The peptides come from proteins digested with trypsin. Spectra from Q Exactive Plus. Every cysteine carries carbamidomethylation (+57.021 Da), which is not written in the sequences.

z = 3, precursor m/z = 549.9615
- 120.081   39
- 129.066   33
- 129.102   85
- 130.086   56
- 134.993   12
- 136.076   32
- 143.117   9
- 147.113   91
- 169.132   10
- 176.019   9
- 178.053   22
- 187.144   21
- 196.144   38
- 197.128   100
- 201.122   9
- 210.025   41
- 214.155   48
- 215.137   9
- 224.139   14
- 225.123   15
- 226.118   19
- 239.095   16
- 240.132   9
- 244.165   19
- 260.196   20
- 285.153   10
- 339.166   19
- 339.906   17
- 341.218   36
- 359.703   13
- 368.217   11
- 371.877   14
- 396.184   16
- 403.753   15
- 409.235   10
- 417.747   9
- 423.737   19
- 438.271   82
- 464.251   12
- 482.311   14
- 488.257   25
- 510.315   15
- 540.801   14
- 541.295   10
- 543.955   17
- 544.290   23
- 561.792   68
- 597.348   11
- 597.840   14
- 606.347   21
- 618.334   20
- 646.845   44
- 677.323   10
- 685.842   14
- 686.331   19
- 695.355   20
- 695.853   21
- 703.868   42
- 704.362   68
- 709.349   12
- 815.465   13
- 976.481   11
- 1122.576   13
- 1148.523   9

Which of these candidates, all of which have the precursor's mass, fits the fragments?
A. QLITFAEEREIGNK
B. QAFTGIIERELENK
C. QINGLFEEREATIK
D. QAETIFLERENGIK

The answer is C.

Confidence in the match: 0.99
Fragment assignments: {"F immonium": 120.081, "y1-H2O+": 129.102, "y1-NH3+": 130.086, "y1+": 147.113, "int TI-CO": 187.144, "int TI-H2O": 197.128, "a2+": 214.155, "int TI": 215.137, "b2-H2O+": 224.139, "b2-NH3+": 225.123, "y2+": 260.196, "int ING": 285.153, "b3-NH3+": 339.166, "b4-NH3+": 396.184, "y7++": 423.737, "y8++": 488.257, "parent-H2O+++": 543.955, "parent-H2O+++ isotope": 544.290, "y9++": 561.792, "y10++": 618.334, "y11++": 646.845, "b12-H2O++": 685.842, "b12-NH3++": 686.331, "y12-NH3++": 695.355, "y12-NH3++ isotope": 695.853, "y12++": 703.868, "y9+": 1122.576}
Likely co-fragmented peptide: GRPKAPQVYTIPPPK, 3+, precursor 550.32. Ions: y2+ 244.165, y3+ 341.218, y4+ 438.271, b5+ 510.315, y7+ 815.465